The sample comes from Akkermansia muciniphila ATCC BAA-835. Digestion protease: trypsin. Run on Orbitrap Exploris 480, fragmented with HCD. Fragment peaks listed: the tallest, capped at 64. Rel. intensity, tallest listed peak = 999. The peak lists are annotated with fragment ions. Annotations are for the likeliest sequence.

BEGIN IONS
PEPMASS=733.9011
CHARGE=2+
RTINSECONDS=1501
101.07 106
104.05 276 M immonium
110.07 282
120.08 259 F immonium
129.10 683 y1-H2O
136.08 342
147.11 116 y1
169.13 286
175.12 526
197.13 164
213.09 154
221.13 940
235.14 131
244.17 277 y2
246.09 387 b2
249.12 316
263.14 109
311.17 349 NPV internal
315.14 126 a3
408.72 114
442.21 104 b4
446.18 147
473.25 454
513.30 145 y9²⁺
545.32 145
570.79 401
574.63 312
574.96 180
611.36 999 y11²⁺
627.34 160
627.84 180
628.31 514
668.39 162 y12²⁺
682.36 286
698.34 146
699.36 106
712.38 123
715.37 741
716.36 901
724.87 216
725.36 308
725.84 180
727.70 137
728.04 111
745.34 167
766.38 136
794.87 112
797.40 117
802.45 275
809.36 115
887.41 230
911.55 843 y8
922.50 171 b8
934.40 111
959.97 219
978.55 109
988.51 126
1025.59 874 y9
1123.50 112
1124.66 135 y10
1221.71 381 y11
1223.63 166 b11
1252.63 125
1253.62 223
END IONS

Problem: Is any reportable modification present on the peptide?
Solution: No modification to report.

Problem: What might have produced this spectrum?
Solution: MNPVNPLRPGFPK
P(correct): 99%

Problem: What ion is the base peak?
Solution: mz=611.36; ion=y11²⁺; description=the last 11 residues (PVNPLRPGFPK), charge 2+